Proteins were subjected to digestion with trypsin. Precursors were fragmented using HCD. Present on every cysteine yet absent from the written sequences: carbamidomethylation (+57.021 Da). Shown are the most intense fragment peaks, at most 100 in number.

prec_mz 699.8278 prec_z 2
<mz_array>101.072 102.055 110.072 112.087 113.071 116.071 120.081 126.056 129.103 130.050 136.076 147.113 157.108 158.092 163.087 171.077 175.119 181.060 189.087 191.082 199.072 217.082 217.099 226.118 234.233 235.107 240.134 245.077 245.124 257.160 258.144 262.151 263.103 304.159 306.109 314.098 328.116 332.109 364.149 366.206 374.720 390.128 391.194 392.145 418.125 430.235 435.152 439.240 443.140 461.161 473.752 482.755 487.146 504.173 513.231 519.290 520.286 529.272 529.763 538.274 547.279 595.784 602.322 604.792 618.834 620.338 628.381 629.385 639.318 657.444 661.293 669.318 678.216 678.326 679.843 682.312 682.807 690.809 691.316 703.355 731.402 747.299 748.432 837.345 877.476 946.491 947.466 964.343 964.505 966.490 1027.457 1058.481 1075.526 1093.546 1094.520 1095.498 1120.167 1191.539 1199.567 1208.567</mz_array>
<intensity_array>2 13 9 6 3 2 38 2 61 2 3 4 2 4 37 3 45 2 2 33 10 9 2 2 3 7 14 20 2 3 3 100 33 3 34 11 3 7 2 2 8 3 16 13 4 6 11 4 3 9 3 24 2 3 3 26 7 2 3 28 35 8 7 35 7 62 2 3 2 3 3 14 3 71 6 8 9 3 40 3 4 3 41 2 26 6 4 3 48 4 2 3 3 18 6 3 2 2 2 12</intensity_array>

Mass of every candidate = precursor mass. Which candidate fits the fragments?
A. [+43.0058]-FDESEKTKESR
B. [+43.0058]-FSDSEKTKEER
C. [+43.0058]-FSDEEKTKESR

(A)

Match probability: 99%
Ion assignments:
102.055 immonium E
112.087 immonium R-NH3
120.081 immonium F
157.108 y_1-H2O
158.092 y_1-NH3
163.087 a_1
175.119 y_1
189.087 int. ES-CO
191.082 b_1
199.072 int. ES-H2O
217.082 int. ES
240.134 int. EK-H2O
245.077 int. DE
245.124 y_2-NH3
258.144 int. EK
262.151 y_2
306.109 b_2
314.098 int. DES-H2O
332.109 int. DES
366.206 y_6-NH3(2+)
374.720 y_6(2+)
391.194 y_3
430.235 y_7-H2O(2+)
435.152 b_3
439.240 y_7(2+)
473.752 y_8-H2O(2+)
482.755 y_8(2+)
504.173 b_4-H2O
519.290 y_4
538.274 y_9-H2O(2+)
547.279 y_9(2+)
595.784 y_10-H2O(2+)
602.322 y_5-H2O
604.792 y_10(2+)
620.338 y_5
691.316 p-NH3(2+)
731.402 y_6-NH3
748.432 y_6
877.476 y_7
946.491 y_8-H2O
964.505 y_8
1093.546 y_9
1191.539 y_10-NH3
1208.567 y_10